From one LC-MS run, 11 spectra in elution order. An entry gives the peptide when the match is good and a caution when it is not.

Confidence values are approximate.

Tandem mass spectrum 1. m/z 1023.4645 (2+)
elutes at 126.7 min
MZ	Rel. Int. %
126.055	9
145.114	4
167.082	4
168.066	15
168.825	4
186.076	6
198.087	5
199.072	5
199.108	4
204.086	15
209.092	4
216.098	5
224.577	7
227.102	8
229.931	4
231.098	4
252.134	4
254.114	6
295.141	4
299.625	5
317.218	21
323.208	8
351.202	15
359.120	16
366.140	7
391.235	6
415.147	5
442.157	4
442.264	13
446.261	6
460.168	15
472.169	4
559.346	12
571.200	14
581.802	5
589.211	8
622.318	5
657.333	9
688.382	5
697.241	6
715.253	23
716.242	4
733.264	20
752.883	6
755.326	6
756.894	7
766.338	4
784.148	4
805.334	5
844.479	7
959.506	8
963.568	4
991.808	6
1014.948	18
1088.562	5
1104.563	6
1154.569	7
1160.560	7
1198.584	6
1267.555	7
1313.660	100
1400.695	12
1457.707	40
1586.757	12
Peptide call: N[Deamidated]ENTEGSPQEDGVELEGLK (confidence 65%) or NEN[Deamidated]TEGSPQEDGVELEGLK (confidence 35%)
Protein match: DNA topoisomerase 2-alpha (TOP2A, P11388)
Observed mass: 2044.914 Da
Peak annotations for the leading candidate: 1313.660 is y12 | 1457.707 is y14 | 715.253 is b7-H2O | 317.218 is y3 | 733.264 is b7 | 1014.948 is precursor-NH3^2 | 359.120 is b3 | 460.168 is b4 | 571.200 is b5-H2O | 559.346 is y5 | 1400.695 is y13 | 1586.757 is y15 | 657.333 is y12^2 | 589.211 is b5 | 959.506 is y9 | 844.479 is y8 | 446.261 is y4 | 688.382 is y6 | 198.087 is internal NT-H2O | 216.098 is internal NT | 442.157 is b4-H2O | 231.098 is internal TE | 716.242 is b7-NH3

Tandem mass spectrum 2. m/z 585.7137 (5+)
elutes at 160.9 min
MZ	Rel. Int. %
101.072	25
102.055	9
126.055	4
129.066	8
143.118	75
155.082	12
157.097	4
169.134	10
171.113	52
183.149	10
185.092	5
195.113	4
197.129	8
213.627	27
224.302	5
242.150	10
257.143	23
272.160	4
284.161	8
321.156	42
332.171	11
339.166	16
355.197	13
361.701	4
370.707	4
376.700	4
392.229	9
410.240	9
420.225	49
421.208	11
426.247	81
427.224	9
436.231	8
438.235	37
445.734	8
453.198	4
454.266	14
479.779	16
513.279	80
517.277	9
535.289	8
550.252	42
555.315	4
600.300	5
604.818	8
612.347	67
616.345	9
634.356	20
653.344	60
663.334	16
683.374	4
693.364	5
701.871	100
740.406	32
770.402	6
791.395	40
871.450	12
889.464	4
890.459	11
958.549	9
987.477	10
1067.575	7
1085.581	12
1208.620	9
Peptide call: AVTTVTQSTPVPGPSVPPPEELQVSPGPR (confidence 90%)
Mods: none
Calculated mass: 2923.5291 Da
Intensity explained: 75%
Protein match: Host cell factor 1 (HCFC1, P51610)
Observed mass: 2923.532 Da
Peak annotations: 701.871 is y13^2 | 426.247 is y4 | 513.279 is y5 | 143.118 is a2 | 612.347 is y6 | 653.344 is y12^2 | 171.113 is b2 | 550.252 is internal PPPEE | 438.235 is internal PGPSV | 740.406 is y7 | 213.627 is y4^2 | 101.072 is imm(Q) | 257.143 is y5^2 | 339.166 is internal PGPS | 663.334 is internal PPPEEL | 454.266 is b5-H2O | 355.197 is b4-H2O | 155.082 is internal PG | 1085.581 is b11 | 871.450 is b9-H2O | 421.208 is internal PPPE | 169.134 is internal PV-CO | 242.150 is internal LQ | 1208.620 is y11 | 102.055 is imm(E) | 197.129 is internal PV | 604.818 is y11^2 | 535.289 is internal PVPGPS | 284.161 is internal PSV | 1067.575 is b11-H2O | 770.402 is b8-H2O | 185.092 is internal PS | 693.364 is y13-NH3^2 | 157.097 is internal PS-CO | 361.701 is y7-H2O^2 | 195.113 is internal PP | 370.707 is y7^2 | 555.315 is b6-H2O | 889.464 is b9 | 272.160 is b3 | 453.198 is internal PPEE | 683.374 is b7-H2O

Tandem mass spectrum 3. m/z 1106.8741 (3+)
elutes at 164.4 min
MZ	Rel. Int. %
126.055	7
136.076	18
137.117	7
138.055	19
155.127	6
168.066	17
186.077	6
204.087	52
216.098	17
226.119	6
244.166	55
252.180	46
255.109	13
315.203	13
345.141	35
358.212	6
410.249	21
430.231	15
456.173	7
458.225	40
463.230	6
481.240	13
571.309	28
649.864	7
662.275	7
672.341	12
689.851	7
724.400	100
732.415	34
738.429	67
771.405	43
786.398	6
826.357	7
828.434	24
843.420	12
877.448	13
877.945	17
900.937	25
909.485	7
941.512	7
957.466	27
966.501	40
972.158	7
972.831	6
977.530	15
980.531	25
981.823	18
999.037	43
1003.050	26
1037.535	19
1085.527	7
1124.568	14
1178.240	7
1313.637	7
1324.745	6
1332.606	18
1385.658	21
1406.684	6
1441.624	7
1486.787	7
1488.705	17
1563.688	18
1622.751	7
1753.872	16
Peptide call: SQEILSQGNPFM[Oxidation]GVSATAVSSSSAGGQPPQSAPK (confidence 90%)
Mods: oxidation on M12
Calculated mass: 3317.5834 Da
Intensity explained: 38%
Protein match: Chromodomain-helicase-DNA-binding protein 8 (CHD8, Q9HCK8)
Observed mass: 3317.600 Da
Peak annotations: 724.400 is y7 | 244.166 is y2 | 966.501 is y10 | 458.225 is b4 | 345.141 is b3 | 571.309 is b5 | 957.466 is b9 | 1385.658 is y15 | 1037.535 is y11 | 216.098 is b2 | 430.231 is a4 | 1124.568 is y12 | 481.240 is internal PPQSA | 315.203 is y3 | 843.420 is b8 | 909.485 is y9 | 786.398 is b7

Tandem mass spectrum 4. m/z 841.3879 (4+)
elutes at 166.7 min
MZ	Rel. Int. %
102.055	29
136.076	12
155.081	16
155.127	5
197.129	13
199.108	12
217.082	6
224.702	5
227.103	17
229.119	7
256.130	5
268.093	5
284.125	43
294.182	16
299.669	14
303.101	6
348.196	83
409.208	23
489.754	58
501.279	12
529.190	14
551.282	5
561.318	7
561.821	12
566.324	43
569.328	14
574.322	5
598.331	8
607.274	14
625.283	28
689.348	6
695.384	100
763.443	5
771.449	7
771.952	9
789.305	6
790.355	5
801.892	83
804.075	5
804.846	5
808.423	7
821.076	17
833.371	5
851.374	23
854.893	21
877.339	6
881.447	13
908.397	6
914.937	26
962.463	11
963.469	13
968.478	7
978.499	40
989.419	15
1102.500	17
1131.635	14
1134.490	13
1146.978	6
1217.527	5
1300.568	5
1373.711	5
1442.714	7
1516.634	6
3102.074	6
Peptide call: DPDSNPYSLLDTSEPEPPVDSEPGEPPPASAR (confidence 90%)
Mods: none
Calculated mass: 3361.5110 Da
Intensity explained: 70%
Protein match: RNA-binding protein FXR2 (FXR2, P51116)
Observed mass: 3361.522 Da
Peak annotations: 695.384 is y7 | 801.892 is y16^2 | 348.196 is y7^2 | 489.754 is y10^2 | 284.125 is internal EPG | 978.499 is y10 | 102.055 is imm(E) | 625.283 is internal PPVDSE | 914.937 is y18^2 | 409.208 is internal PPVD | 1102.500 is b10 | 227.103 is internal EP | 155.081 is internal PG | 294.182 is internal PPV | 989.419 is b9 | 299.669 is y6^2 | 529.190 is b5 | 881.447 is y9 | 197.129 is internal PV | 136.076 is imm(Y) | 501.279 is y5 | 199.108 is internal EP-CO | 598.331 is y6 | 229.119 is internal LD | 1516.634 is b14-H2O | 217.082 is internal DT | 689.348 is internal PYSLLD | 789.305 is b7 | 256.130 is internal PAS | 574.322 is internal PYSLL | 1217.527 is b11 | 1300.568 is b12-H2O

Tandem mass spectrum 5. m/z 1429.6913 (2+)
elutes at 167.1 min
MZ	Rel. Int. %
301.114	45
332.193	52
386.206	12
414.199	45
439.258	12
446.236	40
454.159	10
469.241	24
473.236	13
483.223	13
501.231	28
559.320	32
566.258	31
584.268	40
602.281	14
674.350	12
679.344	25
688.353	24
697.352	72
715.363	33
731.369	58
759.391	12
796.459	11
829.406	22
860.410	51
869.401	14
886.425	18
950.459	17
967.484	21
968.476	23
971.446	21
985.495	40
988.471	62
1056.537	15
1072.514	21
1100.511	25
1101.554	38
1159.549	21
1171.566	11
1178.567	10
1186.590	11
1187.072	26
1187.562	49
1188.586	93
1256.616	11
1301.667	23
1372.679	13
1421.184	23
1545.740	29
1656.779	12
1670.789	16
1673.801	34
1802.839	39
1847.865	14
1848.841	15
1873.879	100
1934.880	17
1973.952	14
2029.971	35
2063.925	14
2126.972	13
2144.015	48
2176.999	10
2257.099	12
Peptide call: N[Deamidated]GQLSTINGVAEQDELSLQEGDLNGQK (confidence 98%)
Mods: deamidation on N1
Calculated mass: 2857.3577 Da
Intensity explained: 76%
Protein match: A-kinase anchor protein 12 (AKAP12, Q02952)
Observed mass: 2857.368 Da
Peak annotations: 1873.879 is y17 | 1188.586 is y11 | 697.352 is b7-H2O | 988.471 is y9 | 731.369 is y7 | 332.193 is y3 | 860.410 is y8 | 2144.015 is y20 | 301.114 is b3 | 414.199 is b4 | 446.236 is y4 | 584.268 is b6-H2O | 985.495 is b10 | 1802.839 is y16 | 1101.554 is y10 | 2029.971 is y19 | 1673.801 is y15 | 715.363 is b7 | 559.320 is y5 | 1545.740 is y14 | 501.231 is b5 | 968.476 is b10-NH3 | 1421.184 is precursor-NH3^2 | 1301.667 is y12 | 829.406 is b8 | 967.484 is b10-H2O | 1072.514 is y20^2 | 971.446 is y9-NH3 | 886.425 is b9 | 1670.789 is b16 | 1056.537 is b11 | 602.281 is b6 | 869.401 is b9-NH3 | 473.236 is a5 | 2126.972 is y20-NH3 | 483.223 is b5-H2O | 386.206 is a4 | 1656.779 is y15-NH3 | 674.350 is y6 | 2257.099 is y21 | 1171.566 is y11-NH3

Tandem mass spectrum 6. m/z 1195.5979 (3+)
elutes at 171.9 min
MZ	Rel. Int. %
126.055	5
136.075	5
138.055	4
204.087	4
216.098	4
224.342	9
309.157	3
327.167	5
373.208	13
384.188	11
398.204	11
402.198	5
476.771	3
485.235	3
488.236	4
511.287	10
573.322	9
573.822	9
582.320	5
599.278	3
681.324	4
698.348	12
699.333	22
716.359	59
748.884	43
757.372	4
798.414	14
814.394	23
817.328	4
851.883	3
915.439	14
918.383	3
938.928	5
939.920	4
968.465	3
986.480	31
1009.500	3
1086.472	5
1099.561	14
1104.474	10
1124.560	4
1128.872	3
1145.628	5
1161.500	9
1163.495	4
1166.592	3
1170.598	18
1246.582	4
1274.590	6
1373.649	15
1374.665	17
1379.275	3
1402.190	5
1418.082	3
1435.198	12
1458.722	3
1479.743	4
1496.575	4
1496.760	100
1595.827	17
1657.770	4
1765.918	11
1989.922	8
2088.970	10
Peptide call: NTSVTNVPNMSQMQTSVGIVPTQAIATGPTADPEK (confidence 90%)
Mods: none
Calculated mass: 3583.7498 Da
Intensity explained: 72%
Protein match: CREB-binding protein (CREBBP, Q92793)
Observed mass: 3583.772 Da
Peak annotations: 1496.760 is y15 | 716.359 is b7 | 748.884 is y15^2 | 986.480 is y10 | 814.394 is y8 | 699.333 is b7-NH3 | 1170.598 is y12 | 1595.827 is y16 | 1099.561 is y11 | 915.439 is y9 | 798.414 is y16^2 | 373.208 is y3 | 698.348 is b7-H2O | 1435.198 is y28^2 | 384.188 is b4-H2O | 1765.918 is y18 | 398.204 is internal PTQA | 511.287 is internal PTQAI | 1989.922 is b19 | 402.198 is b4 | 327.167 is internal PTQ | 582.320 is internal PTQAIA | 757.372 is y7 | 488.236 is y4 | 216.098 is b2 | 1479.743 is y15-NH3 | 968.465 is y10-H2O | 309.157 is internal PTQ-H2O | 485.235 is b5-H2O | 599.278 is b6-H2O

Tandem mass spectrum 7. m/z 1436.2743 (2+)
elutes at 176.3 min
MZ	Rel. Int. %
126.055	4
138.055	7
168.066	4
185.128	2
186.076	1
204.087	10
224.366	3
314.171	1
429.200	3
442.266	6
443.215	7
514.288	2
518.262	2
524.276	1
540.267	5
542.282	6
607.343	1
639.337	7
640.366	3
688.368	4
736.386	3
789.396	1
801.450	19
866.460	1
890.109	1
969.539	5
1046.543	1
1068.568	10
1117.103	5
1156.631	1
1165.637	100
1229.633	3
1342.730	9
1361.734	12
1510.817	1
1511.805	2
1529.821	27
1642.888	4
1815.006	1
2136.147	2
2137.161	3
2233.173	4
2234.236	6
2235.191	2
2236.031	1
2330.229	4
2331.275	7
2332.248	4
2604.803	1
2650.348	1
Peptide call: LAEEVPPPPEGLIPAPPVPETTPTPPTK (confidence 90%)
Mods: none
Calculated mass: 2870.5317 Da
Intensity explained: 70%
Protein match: Protein CASC3 (CASC3, O15234)
Observed mass: 2870.534 Da
Peak annotations: 1165.637 is y23^2 | 1529.821 is y15 | 1361.734 is y13 | 1068.568 is y10 | 1342.730 is b13 | 443.215 is b4 | 639.337 is b6 | 442.266 is y4 | 542.282 is b5 | 1117.103 is y22^2 | 1642.888 is y16 | 2330.229 is y23 | 640.366 is y6 | 1229.633 is b12 | 429.200 is internal AEEV | 736.386 is b7 | 2137.161 is y21+i | 514.288 is a5 | 1511.805 is y15-H2O | 185.128 is b2 | 2136.147 is y21 | 518.262 is internal PPPPE | 1156.631 is y23-H2O^2 | 1510.817 is b15 | 314.171 is b3 | 607.343 is internal PPEGLI | 524.276 is b5-H2O

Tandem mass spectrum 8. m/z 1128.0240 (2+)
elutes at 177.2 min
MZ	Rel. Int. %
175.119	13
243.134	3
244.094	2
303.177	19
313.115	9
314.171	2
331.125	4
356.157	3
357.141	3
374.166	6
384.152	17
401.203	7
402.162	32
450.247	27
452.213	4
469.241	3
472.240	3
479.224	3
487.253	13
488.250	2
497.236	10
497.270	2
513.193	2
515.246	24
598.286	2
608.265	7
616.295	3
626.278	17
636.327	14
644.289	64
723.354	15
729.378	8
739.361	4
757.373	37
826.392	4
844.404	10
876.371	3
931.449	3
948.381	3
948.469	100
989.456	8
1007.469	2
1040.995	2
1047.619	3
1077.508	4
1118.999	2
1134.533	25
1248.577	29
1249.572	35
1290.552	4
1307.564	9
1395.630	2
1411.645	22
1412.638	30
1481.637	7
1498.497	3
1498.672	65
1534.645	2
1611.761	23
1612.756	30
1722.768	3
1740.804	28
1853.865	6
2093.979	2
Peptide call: N[Deamidated]GASALEISYNGEPQSWFQR (confidence 99%)
Mods: deamidation on N1
Calculated mass: 2254.0291 Da
Intensity explained: 92%
Protein match: DNA (cytosine-5)-methyltransferase 1 (DNMT1, P26358)
Observed mass: 2254.033 Da
Peak annotations: 948.469 is y7 | 1498.672 is y12 | 644.289 is b7 | 757.373 is b8 | 1249.572 is y10+i | 402.162 is b5 | 1412.638 is y11+i | 1612.756 is y13+i | 1248.577 is y10 | 1740.804 is y14 | 450.247 is y3 | 1134.533 is y9 | 515.246 is b6 | 1611.761 is y13 | 1411.645 is y11 | 303.177 is y2 | 384.152 is b5-H2O | 626.278 is b7-H2O | 723.354 is y5 | 636.327 is y4 | 175.119 is y1 | 487.253 is a6 | 844.404 is b9 | 497.236 is b6-H2O | 313.115 is b4-H2O | 1307.564 is b13 | 729.378 is a8 | 989.456 is b10-H2O | 1481.637 is y12-NH3 | 401.203 is internal SALE | 374.166 is a5 | 826.392 is b9-H2O | 331.125 is b4 | 1077.508 is y8 | 739.361 is b8-H2O | 1290.552 is b13-NH3 | 616.295 is a7 | 931.449 is y7-NH3 | 243.134 is internal LE | 1007.469 is b10 | 314.171 is internal ALE | 244.094 is b3

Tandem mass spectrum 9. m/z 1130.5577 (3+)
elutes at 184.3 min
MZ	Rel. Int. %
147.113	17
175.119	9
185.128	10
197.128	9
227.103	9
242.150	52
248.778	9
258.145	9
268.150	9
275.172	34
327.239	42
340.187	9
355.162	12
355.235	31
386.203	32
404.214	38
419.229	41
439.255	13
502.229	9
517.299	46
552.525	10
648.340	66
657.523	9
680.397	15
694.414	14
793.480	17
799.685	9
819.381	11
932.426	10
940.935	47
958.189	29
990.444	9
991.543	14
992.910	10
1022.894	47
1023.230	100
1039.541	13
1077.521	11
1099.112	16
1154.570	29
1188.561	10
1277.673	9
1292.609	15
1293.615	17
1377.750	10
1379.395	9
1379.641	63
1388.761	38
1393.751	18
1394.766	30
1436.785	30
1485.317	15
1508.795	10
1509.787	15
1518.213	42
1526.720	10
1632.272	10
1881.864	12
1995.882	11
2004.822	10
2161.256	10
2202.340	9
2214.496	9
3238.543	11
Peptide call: ALGIPELVSQSQAVDPEQFSSQDSNIMLEQK with an M+1 precursor (confidence 40%) or ALGIPELVSQ[Deamidated]SQAVDPEQFSSQDSNIMLEQK (confidence 30%) or ALGIPELVSQSQ[Deamidated]AVDPEQFSSQDSNIMLEQK (confidence 15%)
Protein match: Nuclear receptor coactivator 2 (NCOA2, Q15596)
Observed mass: 3388.651 Da (M+1 peak)
Peak annotations for the leading candidate: 648.340 is y5 | 1379.641 is y12 | 242.150 is b3 | 940.935 is y16^2 | 517.299 is y4 | 327.239 is a4 | 404.214 is y3 | 275.172 is y2 | 386.203 is y3-H2O | 355.235 is b4 | 147.113 is y1 | 793.480 is b8 | 1293.615 is y11+i | 1509.787 is b15+i | 1292.609 is y11 | 694.414 is b7 | 991.543 is b10-NH3 | 439.255 is internal PELV | 355.162 is internal PEQ | 819.381 is y14-NH3^2 | 1077.521 is y9 | 1995.882 is y17 | 1526.720 is y13 | 185.128 is b2 | 932.426 is y16-NH3^2 | 1508.795 is b15 | 1188.561 is y10-NH3 | 1277.673 is b13-NH3 | 227.103 is internal PE | 502.229 is internal PEQF | 258.145 is y2-NH3 | 340.187 is internal IPE

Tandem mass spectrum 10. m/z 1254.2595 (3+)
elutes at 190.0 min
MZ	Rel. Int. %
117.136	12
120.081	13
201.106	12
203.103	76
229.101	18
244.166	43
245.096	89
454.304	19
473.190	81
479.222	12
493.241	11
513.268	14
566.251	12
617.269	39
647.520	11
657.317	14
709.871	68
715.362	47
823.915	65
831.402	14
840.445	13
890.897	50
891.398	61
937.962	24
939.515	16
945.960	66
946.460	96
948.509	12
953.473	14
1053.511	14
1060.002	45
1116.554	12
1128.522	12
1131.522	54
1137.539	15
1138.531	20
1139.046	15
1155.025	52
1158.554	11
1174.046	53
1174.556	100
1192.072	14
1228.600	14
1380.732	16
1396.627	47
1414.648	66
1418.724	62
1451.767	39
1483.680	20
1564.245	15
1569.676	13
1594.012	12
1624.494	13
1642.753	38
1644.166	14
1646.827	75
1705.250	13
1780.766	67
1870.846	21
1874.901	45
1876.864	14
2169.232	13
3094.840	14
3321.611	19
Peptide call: GGSGGFTAPVGGPDGTVPMPM[Oxidation]PMPMPSANTPFSYPLPK (confidence 35%) or GGSGGFTAPVGGPDGTVPMPMPM[Oxidation]PMPSANTPFSYPLPK (confidence 20%) or other (confidence 45%)
Observed mass: 3759.757 Da
Peak annotations for the leading candidate: 1174.556 is y21^2+i | 473.190 is internal PMPM[Oxidation] | 1646.827 is y15 | 709.871 is y13^2 | 1414.648 is b17 | 823.915 is y15^2 | 1418.724 is y13 | 1174.046 is y21^2 | 1396.627 is b17-H2O | 1060.002 is y19^2 | 1874.901 is y17 | 244.166 is y2 | 617.269 is b8-H2O | 1642.753 is b19 | 937.962 is y17^2 | 454.304 is y4 | 831.402 is b10 | 120.081 is imm(F) | 948.509 is y8

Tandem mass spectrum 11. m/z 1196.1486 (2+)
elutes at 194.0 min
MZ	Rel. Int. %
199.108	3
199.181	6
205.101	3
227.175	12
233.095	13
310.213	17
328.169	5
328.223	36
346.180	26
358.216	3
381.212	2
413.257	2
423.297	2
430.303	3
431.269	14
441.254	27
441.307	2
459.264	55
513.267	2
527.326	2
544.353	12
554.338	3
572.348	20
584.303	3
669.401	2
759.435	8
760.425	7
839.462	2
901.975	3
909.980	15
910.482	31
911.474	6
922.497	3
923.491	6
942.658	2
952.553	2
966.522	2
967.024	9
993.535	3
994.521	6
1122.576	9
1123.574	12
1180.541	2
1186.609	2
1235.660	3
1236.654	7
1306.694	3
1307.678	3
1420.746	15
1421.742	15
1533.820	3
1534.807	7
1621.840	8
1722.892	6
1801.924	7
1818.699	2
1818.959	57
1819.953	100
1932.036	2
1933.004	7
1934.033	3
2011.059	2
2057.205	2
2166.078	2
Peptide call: IITMLPTSIN[Deamidated]AIEAYSGANGILK (confidence 85%) or IITMLPTSINAIEAYSGAN[Deamidated]GILK (confidence 15%)
Mods: deamidation on N10
Calculated mass: 2390.2767 Da
Intensity explained: 76%
Protein match: 3-hydroxyisobutyrate dehydrogenase, mitochondrial (HIBADH, P31937)
Observed mass: 2390.283 Da
Peak annotations for the leading candidate: 1819.953 is y18 | 459.264 is b4 | 328.223 is b3 | 910.482 is y18^2 | 441.254 is b4-H2O | 346.180 is internal ITM | 572.348 is b5 | 310.213 is b3-H2O | 1421.742 is y14 | 431.269 is a4 | 233.095 is internal TM | 1123.574 is y11+i | 544.353 is y5 | 227.175 is b2 | 967.024 is y19^2 | 1122.576 is y11 | 759.435 is y8 | 1621.840 is y16 | 1534.807 is y15 | 1801.924 is y18-H2O | 1933.004 is y19 | 199.181 is a2 | 1722.892 is y17 | 328.169 is internal ITM-H2O | 430.303 is y4 | 205.101 is internal TM-CO | 993.535 is y10 | 199.108 is internal PT | 922.497 is y9 | 554.338 is b5-H2O | 1306.694 is y13 | 1235.660 is y12 | 901.975 is y18-NH3^2 | 669.401 is b6 | 527.326 is y5-NH3 | 839.462 is b8-H2O | 952.553 is b9-H2O

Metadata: Organism of origin: Homo sapiens. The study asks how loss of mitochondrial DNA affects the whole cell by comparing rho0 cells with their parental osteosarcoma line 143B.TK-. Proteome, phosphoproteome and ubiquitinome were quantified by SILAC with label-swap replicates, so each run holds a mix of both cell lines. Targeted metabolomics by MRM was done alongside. Sample details: material: cells; strain: 143B.TK- and its rho0 derivative (mixed); method: SILAC labelling, Q Exactive; silac mix: rho0 cells versus parental 143B.TK- cells. Peptides were produced with trypsin as the protease. Peptide fragmentation: HCD.